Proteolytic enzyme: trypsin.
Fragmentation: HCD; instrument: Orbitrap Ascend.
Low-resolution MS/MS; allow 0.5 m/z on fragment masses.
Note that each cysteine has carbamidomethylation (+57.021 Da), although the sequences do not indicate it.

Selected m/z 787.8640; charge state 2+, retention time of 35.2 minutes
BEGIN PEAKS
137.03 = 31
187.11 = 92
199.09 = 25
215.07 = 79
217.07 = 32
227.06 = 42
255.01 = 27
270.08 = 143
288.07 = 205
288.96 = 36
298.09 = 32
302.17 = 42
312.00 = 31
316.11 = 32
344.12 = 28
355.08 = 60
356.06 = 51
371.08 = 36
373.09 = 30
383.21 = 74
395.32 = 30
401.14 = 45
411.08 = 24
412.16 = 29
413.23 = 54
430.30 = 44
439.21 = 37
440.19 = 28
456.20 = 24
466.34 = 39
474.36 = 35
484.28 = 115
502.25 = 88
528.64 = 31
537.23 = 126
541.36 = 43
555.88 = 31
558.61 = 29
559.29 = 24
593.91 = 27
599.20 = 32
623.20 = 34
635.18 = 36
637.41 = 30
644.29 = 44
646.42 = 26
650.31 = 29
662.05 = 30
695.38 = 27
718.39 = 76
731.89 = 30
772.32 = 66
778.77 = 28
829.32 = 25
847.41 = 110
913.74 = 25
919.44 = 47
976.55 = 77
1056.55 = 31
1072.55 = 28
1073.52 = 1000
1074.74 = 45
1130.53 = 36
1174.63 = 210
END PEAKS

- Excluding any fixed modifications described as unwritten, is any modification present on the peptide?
  Yes, it carries a heavy SILAC label on K13.

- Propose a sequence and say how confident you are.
  ADTLTPEECQQFK(+8.01) (very high, 99%)

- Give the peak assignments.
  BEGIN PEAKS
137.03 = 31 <?>
187.11 = 92 <b2>
199.09 = 25 <?>
215.07 = 79 <?>
217.07 = 32 <?>
227.06 = 42 <?>
255.01 = 27 <?>
270.08 = 143 <b3-H2O>
288.07 = 205 <b3>
288.96 = 36 <?>
298.09 = 32 <?>
302.17 = 42 <y2>
312.00 = 31 <?>
316.11 = 32 <?>
344.12 = 28 <?>
355.08 = 60 <?>
356.06 = 51 <?>
371.08 = 36 <?>
373.09 = 30 <?>
383.21 = 74 <b4-H2O>
395.32 = 30 <?>
401.14 = 45 <b4>
411.08 = 24 <?>
412.16 = 29 <?>
413.23 = 54 <y3-NH3>
430.30 = 44 <y3>
439.21 = 37 <?>
440.19 = 28 <?>
456.20 = 24 <?>
466.34 = 39 <?>
474.36 = 35 <a5>
484.28 = 115 <b5-H2O>
502.25 = 88 <b5>
528.64 = 31 <?>
537.23 = 126 <y8++>
541.36 = 43 <y4-NH3>
555.88 = 31 <?>
558.61 = 29 <?>
559.29 = 24 <?>
593.91 = 27 <?>
599.20 = 32 <?>
623.20 = 34 <?>
635.18 = 36 <?>
637.41 = 30 <?>
644.29 = 44 <?>
646.42 = 26 <?>
650.31 = 29 <?>
662.05 = 30 <?>
695.38 = 27 <?>
718.39 = 76 <y5>
731.89 = 30 <?>
772.32 = 66 <?>
778.77 = 28 <?>
829.32 = 25 <?>
847.41 = 110 <y6>
913.74 = 25 <?>
919.44 = 47 <?>
976.55 = 77 <y7>
1056.55 = 31 <y8-NH3>
1072.55 = 28 <?>
1073.52 = 1000 <y8>
1074.74 = 45 <?>
1130.53 = 36 <?>
1174.63 = 210 <y9>
END PEAKS

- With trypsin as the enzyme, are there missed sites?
  No missed sites.

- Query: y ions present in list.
  y2, y3, y5, y6, y7, y8 and y9.

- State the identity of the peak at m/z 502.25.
  The m/z 502.25 peak is b5, meaning the first 5 residues (ADTLT), charge 1+.